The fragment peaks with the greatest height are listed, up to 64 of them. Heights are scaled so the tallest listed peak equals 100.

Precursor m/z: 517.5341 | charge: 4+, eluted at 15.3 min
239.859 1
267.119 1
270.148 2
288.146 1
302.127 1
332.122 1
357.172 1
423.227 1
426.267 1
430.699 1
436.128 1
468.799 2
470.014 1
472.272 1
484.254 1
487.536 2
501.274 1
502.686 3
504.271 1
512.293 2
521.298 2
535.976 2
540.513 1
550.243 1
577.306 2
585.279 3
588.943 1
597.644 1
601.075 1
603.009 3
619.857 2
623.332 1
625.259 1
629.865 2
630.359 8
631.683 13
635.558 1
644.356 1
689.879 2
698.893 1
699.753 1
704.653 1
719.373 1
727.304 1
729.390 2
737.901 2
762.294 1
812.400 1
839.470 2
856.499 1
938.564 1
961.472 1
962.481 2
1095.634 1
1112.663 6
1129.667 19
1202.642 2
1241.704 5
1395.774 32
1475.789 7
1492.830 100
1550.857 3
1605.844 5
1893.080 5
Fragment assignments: 357.172 (b4-H2O), 535.976 (y13^3), 629.865 (y10^2), 631.683 (b17^3), 689.879 (y11-NH3^2), 737.901 (y12-H2O^2), 1112.663 (y9-NH3), 1129.667 (y9), 1241.704 (y10-NH3), 1395.774 (y11), 1475.789 (y12-NH3), 1492.830 (y12)
ID: SSSLSIPHEPKEVRFVVR (prob. 90%)
Chemical formula: C92H151N27O27 | Monoisotopic mass: 2066.1273 Da | Precursor error: -9.7 ppm | Share of listed intensity explained: 68% | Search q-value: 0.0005 | Residues whose order the peaks leave open: S1-S5, P10-V17

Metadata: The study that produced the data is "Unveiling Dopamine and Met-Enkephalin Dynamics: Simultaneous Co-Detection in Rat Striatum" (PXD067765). Origin (species): Rattus norvegicus. Sample conditions: material: striatal slice releasate; extract: C18 microbead capture. Was there a digestion step? No, the peptides were measured without protease treatment. Instrument | timsTOF Pro 2.